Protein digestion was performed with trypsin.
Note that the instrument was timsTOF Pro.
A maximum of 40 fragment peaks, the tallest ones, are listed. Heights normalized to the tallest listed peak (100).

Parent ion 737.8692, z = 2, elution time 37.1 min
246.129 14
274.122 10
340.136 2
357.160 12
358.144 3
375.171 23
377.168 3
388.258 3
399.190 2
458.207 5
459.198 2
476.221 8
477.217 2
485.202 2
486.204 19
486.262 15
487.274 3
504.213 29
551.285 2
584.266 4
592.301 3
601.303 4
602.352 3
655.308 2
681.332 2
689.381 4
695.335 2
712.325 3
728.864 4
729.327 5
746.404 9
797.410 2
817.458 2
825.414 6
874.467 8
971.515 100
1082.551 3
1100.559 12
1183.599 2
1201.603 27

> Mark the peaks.
mz,ion
388.26,y4
602.35,y6 +DV
689.38,y7 +S
746.40,y8 +G
874.47,y10 +GA
971.52,y11 +P
486.26,y11(2+)
1100.56,y12 +E
1201.60,y13 +T
601.30,y13(2+)
274.12,b2 +C(+71.04)V
375.17,b3 +T
504.21,b4 +E
729.33,b7 +PGA
1082.55,y12-18
1183.60,y13-18
592.30,y13-18(2+)
357.16,b3-18
486.20,b4-18
246.13,a2
476.22,a4
728.86,precursor-18(2+)
485.20,int. PGAGSD

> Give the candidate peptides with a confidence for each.
1) C(+71.04)VTEPGAGSDVAGIK (firm)

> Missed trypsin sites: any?
Missed cleavages: none.

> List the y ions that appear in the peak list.
y4, y6, y7, y8, y10, y11, y12 and y13.